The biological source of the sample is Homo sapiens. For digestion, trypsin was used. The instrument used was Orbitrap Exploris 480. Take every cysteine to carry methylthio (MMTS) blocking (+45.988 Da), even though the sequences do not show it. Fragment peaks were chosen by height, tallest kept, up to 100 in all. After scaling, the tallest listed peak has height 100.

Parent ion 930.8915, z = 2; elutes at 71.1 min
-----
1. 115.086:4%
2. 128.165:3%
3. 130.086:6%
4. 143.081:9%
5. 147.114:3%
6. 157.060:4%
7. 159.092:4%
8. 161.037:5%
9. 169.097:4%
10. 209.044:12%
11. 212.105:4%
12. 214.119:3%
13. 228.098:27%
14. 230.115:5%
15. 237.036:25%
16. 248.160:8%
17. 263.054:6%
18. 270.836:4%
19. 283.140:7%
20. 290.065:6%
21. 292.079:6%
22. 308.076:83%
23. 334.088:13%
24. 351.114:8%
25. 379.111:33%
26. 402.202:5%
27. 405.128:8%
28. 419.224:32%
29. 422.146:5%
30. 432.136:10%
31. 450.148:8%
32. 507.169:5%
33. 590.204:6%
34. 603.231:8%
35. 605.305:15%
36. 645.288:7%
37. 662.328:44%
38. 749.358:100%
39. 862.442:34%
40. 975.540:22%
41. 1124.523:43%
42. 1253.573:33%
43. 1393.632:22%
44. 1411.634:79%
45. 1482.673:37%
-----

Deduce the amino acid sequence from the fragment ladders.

Precursor m/z 930.8915, charge 2+, neutral mass 1859.768 Da.

We read the y series from the C-terminus, starting from water plus a proton (19.018):
y1 147.114: +128.096 = K
y2 248.160: +101.046 = T
y4 419.224: +171.064 = maybe G + N; order not shown
y5 605.305: +186.081 = W
y6 662.328: +57.023 = G
y7 749.358: +87.030 = S
y8 862.442: +113.084 = L/I
y10 1124.523: +262.081 = maybe C(+45.99) + L/I, or D + F, or D + M(+15.99), or M + M; order not shown
y11 1253.573: +129.050 = E
y13 1411.634: +158.061 = maybe A + S, or G + T; order not shown
y14 1482.673: +71.039 = A
Last y ion to whole peptide (MH+): 378.10 = a gap, not read here

Beginning at a proton (1.007), read the b ions from the N-terminus:
b2 237.036: +236.029 = maybe C(+45.99) + S; order not shown
b3 308.076: +71.040 = A
b4 379.111: +71.035 = A
b5 450.148: +71.037 = A
b6 507.169: +57.021 = G

b 507.169 plus y 1253.573 differs from the neutral mass plus two protons by 101.04 = T

Reading, N- to C-terminus: {236.029}AAAGTE{262.081}LSGW{171.064}TK (unresolved stretches are given as masses). Read L as L or I.

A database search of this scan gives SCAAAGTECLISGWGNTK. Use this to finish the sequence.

Gap 236.029 -> SC(mmts) (236.029)
Gap 262.081 -> C(mmts)L (262.081)
Gap 171.064 -> GN (171.064)
Calculated mass 1859.767 Da; observed 1859.768 Da.

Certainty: 0.99
Annotated peaks: 115.09 internal AA-CO, 130.09 y1-NH3, 143.08 internal AA, 147.11 y1, 159.09 Imm-W, 209.04 a2, 212.11 internal AGT-H2O, 214.12 internal AAA, 230.12 internal AGT, 237.04 b2, 248.16 y2, 290.07 b3-H2O, 292.08 internal CAA, 308.08 b3, 351.11 a4, 379.11 b4, 402.20 y4-NH3, 419.22 y4, 432.14 b5-H2O, 450.15 b5, 507.17 b6, 590.20 b7-H2O, 605.31 y5, 662.33 y6, 749.36 y7, 862.44 y8, 1124.52 y10, 1253.57 y11, 1393.63 y13-H2O, 1411.63 y13, 1482.67 y14